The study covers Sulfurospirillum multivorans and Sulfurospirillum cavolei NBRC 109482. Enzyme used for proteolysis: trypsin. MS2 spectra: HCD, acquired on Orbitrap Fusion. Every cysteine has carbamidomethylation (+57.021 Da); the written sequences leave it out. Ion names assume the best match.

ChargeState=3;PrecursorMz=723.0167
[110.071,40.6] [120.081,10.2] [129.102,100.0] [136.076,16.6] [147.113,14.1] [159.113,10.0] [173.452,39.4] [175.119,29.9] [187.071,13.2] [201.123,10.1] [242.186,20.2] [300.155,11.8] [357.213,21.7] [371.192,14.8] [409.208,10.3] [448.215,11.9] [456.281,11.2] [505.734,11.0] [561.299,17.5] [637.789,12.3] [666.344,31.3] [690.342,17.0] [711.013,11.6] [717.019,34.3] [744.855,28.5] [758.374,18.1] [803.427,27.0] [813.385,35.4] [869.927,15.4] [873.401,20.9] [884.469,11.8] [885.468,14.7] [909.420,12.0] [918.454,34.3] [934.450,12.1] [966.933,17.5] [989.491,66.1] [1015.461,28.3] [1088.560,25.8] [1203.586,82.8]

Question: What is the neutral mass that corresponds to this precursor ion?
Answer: A neutral mass of 2166.028 Da follows from (m/z − 1.00728) × 3.

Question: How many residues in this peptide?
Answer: The peptide has 18 residues.

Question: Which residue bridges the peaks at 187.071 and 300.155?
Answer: The residue matching the gap of 113.084 is leucine or isoleucine (L/I), residue mass 113.084.

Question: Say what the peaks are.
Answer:
110.07 immonium H
136.08 immonium Y
175.12 y1
187.07 b2
300.16 b3
505.73 y8 2+
637.79 y10 2+
717.02 p-H2O 3+
744.86 y12 2+
758.37 y6
813.39 y13 2+
869.93 y14 2+
873.40 y7
934.45 y15 2+

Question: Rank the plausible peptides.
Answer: EGIELHTLTYHDSCHAKR
Conf.: 99%
Lower-ranked matches: -